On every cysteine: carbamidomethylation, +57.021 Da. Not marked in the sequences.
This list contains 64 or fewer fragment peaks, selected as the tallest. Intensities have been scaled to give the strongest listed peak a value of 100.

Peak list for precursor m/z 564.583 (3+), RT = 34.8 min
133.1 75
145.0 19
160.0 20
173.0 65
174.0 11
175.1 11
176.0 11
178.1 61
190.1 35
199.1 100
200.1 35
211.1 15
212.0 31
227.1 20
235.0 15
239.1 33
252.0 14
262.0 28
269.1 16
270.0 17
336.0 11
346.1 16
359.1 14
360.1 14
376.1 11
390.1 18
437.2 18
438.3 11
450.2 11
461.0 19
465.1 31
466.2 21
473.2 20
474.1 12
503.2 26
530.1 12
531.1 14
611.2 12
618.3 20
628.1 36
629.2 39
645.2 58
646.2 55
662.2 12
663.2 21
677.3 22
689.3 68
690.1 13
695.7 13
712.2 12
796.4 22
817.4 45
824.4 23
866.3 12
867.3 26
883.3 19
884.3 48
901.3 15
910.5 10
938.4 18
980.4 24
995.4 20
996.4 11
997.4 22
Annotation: y3 +TNR 390.1; y4 +I 503.2; y5 +D 618.3; y6 +A 689.3; y7 +K 817.4; y12^2 695.7; b2 +DG 173.0; a2 or y2^2 145.0; b6-18 or y11-18^2 629.2; y6 M+1 690.1
Putative peptide: DGEDDDDIKADITNR
Conf.: very high
Modifications: none | Molecular formula: C66H106N20O32 | Intensity explained: 20%

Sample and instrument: Protein cleavage by trypsin. Fragmentation type: HCD. Fragment tolerance: 0.5 m/z.